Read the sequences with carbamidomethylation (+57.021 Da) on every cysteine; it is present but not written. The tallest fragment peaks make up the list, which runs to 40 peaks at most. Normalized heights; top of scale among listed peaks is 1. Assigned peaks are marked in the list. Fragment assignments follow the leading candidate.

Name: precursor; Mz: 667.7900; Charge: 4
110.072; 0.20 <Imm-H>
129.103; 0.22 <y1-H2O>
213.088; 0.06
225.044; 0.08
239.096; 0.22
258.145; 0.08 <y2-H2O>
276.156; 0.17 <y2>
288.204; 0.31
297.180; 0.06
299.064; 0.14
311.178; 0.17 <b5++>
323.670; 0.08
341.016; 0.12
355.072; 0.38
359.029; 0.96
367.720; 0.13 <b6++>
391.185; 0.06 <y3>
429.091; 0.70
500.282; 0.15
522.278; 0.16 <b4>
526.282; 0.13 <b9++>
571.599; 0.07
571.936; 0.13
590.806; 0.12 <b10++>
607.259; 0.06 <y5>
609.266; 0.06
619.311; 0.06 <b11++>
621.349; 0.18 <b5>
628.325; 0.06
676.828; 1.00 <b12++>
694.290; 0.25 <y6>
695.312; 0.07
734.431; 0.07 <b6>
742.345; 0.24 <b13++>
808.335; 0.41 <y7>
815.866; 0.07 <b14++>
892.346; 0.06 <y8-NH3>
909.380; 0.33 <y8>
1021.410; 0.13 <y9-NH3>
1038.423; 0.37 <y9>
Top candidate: KQQHVISTEEGDMM[Oxidation]ETNSTDDEK, probability 0.95; else KQQHVISTEEGDM[Oxidation]METNSTDDEK, probability 0.05
Modified residues: oxidation on M14; Theoretical neutral mass: 2667.1276 Da; Precursor mass error: +1.2 ppm; Share of listed intensity explained: 56%; Bond coverage: 15 of 22; Protein match: Histone deacetylase complex subunit SAP130 (SAP130, Q9H0E3); Protein positions: 838-860; Species: Homo sapiens; Measured neutral mass: 2667.131 Da; Order taken from the database: K1-H4, S7-E9, T19-D20, E22-K23

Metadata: The sample was sourced from Homo sapiens. Proteins were subjected to digestion with trypsin. Frag. method: HCD.